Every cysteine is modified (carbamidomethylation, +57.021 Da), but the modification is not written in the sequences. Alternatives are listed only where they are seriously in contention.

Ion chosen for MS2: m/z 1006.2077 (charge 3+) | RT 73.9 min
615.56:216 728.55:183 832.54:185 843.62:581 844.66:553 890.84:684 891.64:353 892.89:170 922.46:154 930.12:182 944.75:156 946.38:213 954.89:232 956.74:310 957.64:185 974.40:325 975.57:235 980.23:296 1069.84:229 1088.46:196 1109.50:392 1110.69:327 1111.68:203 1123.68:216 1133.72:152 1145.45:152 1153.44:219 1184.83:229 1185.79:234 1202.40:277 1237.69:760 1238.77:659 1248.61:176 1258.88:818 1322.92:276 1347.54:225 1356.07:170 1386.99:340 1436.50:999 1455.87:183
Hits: no reliable match
Measured neutral mass: 3015.601 Da

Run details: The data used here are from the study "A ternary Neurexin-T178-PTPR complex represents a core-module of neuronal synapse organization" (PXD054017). Organisms in this study: Mus musculus and Rattus norvegicus. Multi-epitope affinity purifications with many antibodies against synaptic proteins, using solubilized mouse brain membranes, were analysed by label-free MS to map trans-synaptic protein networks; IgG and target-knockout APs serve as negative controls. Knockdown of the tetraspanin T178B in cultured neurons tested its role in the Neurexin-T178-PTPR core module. Conditions of this sample: material: brain membrane fraction; treatment: affinity purification with anti-XKR6; method: Orbitrap Elite, CID top10. Proteolysis was carried out with trypsin. The fragment scans are low resolution (about ±0.5 m/z).